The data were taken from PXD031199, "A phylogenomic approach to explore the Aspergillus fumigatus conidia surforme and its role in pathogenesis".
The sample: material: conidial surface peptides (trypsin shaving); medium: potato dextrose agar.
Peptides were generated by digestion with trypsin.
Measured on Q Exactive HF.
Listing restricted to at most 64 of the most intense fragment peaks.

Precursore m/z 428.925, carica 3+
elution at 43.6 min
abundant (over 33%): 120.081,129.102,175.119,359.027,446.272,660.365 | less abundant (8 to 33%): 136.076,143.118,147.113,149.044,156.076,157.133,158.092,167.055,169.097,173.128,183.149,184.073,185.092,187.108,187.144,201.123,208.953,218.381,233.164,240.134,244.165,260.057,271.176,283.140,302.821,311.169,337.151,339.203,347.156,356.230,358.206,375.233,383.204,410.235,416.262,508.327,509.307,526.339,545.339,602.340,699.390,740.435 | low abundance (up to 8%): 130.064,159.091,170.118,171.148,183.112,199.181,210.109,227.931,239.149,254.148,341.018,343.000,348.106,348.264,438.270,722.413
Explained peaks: b2-H2O²⁺ (120.081); y1-NH3 (158.092); y1 (175.119); b2-H2O (239.149); b2-NH3 (240.134); y2-NH3 (271.176); b3-NH3 (339.203); b3 (356.230); y3-NH3 (358.206); y3 (375.233); b4-NH3 (438.270); y4 (446.272); b5-H2O (508.327); b5-NH3 (509.307); b5 (526.339); y5 (545.339); y6 (660.365); b7-H2O (722.413); b7 (740.435)
Match: QKVVAVDVASLR
Confidence: 0.99
Modified residues: none | Formula: C56H101N17O17 | Monoisotopic mass: 1283.7561 Da | Observed mass: 1283.753 Da | Order not fixed by the main ion series: Q1-V3, V4-A5, S10-L11